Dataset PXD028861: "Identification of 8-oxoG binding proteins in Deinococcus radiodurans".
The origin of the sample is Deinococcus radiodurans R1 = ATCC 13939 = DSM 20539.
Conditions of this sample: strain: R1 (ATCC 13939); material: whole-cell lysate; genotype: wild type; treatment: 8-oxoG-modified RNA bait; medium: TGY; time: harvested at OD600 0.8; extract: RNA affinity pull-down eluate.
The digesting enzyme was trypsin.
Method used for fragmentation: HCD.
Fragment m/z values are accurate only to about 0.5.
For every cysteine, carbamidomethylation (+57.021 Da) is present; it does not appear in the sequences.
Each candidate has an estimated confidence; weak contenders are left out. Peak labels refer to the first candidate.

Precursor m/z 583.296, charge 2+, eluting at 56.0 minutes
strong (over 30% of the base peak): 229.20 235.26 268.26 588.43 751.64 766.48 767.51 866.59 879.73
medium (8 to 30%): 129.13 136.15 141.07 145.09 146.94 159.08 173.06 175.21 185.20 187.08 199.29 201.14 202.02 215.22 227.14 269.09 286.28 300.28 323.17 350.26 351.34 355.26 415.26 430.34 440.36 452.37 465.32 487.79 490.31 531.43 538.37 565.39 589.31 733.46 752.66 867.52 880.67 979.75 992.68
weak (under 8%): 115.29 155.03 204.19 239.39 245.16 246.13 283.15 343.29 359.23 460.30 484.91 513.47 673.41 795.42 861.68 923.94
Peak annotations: {"175.21": "y1+ +R", "359.23": "y3+ +LA", "430.34": "y4+ +A", "531.43": "y5+ +T", "588.43": "y6+ +G", "751.64": "y7+ +Y", "866.59": "y8+ +D", "979.75": "y9+ +I", "490.31": "y9++", "187.08": "b2+ +AD", "300.28": "b3+ +I", "415.26": "b4+ +D", "229.20": "y2-NH3+", "513.47": "y5-H2O+", "733.46": "y7-H2O+", "159.08": "a2+", "136.15": "Y immonium", "589.31": "y6+ 13C", "752.66": "y7+ 13C", "867.52": "y8+ 13C"}
Candidates:
1. ADIDYGTALAR (confidence 0.99)
Elemental formula: C50H80N14O18; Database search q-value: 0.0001; Protein match: Small ribosomal subunit protein uS3 (rpsC, Q9RXJ6); Protein's organism: Deinococcus radiodurans; Measured neutral mass: 1164.577 Da